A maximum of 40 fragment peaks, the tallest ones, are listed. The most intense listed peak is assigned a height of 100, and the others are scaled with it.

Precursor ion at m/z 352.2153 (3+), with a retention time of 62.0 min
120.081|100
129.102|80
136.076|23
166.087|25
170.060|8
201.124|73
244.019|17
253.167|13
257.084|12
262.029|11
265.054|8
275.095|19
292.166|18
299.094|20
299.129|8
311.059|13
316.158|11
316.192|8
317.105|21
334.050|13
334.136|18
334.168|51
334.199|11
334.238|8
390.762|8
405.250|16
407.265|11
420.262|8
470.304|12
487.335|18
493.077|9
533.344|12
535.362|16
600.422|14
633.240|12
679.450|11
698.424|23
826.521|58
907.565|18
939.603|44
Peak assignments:
m/z 166.087: y1 +F
m/z 407.265: y3 +KL
m/z 535.362: y4 +K
m/z 698.424: y5 +Y
m/z 826.521: y6 +K
m/z 939.603: y7 +L
m/z 470.304: y7++
m/z 405.250: y6-NH3++
m/z 201.124: a2
m/z 292.166: int(KY)
m/z 420.262: int(KYK)
m/z 533.344: int(LKYK)
m/z 120.081: imm(F)
m/z 136.076: imm(Y)
Call: DLKYKKLF [0.99]
Elemental formula: C52H83N11O12
Calculated mass: 1053.6223 Da
Error: +1.7 ppm
Share of listed intensity explained: 50%
Precursor neutral mass: 1053.624 Da

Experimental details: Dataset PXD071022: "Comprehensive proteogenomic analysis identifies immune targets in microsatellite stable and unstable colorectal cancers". The biological source of the sample is Homo sapiens. Experimental condition: material: primary tumor tissue (colon); clinical group: colorectal signet ring cell carcinoma; extract: HLA class I peptides (W6/32 immunoprecipitation). No digest: the peptides were measured without adding a protease. Measured on Orbitrap Ascend.